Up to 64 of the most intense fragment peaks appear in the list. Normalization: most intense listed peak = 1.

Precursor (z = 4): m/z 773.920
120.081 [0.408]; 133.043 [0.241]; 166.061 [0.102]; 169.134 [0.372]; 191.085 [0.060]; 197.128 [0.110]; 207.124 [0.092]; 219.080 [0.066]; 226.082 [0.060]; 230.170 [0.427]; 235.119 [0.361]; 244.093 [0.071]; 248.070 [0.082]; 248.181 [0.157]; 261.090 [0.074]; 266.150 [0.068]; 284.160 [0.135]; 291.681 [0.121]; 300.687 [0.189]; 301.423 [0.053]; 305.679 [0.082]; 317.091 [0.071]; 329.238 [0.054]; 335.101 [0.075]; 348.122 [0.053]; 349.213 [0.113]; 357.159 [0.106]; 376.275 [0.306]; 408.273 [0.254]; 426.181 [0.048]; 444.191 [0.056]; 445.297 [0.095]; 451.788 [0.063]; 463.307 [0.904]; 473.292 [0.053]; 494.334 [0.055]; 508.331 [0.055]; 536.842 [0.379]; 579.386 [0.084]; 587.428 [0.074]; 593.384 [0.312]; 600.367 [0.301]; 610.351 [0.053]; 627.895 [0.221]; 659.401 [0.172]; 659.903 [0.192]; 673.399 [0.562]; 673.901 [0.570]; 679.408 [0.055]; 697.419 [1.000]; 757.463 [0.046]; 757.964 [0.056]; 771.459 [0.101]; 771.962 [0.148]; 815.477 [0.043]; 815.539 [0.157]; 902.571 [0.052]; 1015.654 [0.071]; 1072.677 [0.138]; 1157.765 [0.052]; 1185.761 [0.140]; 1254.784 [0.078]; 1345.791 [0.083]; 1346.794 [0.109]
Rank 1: (tmt)-K(tmt)LDSLGLC(cam)PVSC(cam)SMEFIPHSK(tmt)
Probability correct: 99%
Mods: a TMT 6/10/11-plex tag on the N-terminus, a TMT 6/10/11-plex tag on K1, carbamidomethylation on C8, carbamidomethylation on C12 and a TMT 6/10/11-plex tag on K21
Calculated mass: 3091.6477 Da
Share of listed intensity explained: 85%
Bonds covered: 12 of 20
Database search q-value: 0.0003
Taxon: Mus musculus
Measured neutral mass: 3091.651 Da
Residues whose order the peaks leave open: L2-D3, P9-V10, S11-I17
Ions assigned:
mz,ion
120.081,imm(F)
133.043,imm(C(cam))
169.134,internal PV-CO
191.085,internal SM-CO
197.128,internal PV
207.124,internal PH-CO
219.080,internal SM
230.170,cleaved tag
235.119,internal PH
248.070,internal SC(cam)
261.090,internal ME
266.150,internal PVS-H2O
284.160,internal PVS
291.681,y3-H2O^2+
300.687,y3^2+
317.091,internal SC(cam)S-H2O
335.101,internal SC(cam)S
348.122,internal SME
349.213,y4^2+
357.159,internal C(cam)PV
376.275,y1
408.273,b3^2+
444.191,internal C(cam)PVS
445.297,y2-H2O
451.788,b4^2+
463.307,y2
508.331,b5^2+
536.842,b6^2+
587.428,b1
593.384,b7^2+
600.367,y3
673.399,b8^2+
673.901,b8^2+ M+1
679.408,y4-H2O
697.419,y4
771.459,b10^2+
771.962,b10^2+ M+1
815.539,b3
902.571,b4
1015.654,b5
1072.677,b6
1157.765,a7
1185.761,b7
1345.791,b8
1346.794,b8 M+1

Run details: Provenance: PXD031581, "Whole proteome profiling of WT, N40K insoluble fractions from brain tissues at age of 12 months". Sample organism: Mus musculus. The sample: run type: fraction series; material: hippocampus; time: 12 months of age; extract: RIPA-insoluble fraction (8 M urea, 2% SDS); tmt mix: wild type and N40K transgenic; fraction: 29. Protein cleavage by trypsin. The spectra come from Q Exactive HF, and fragmentation was by HCD.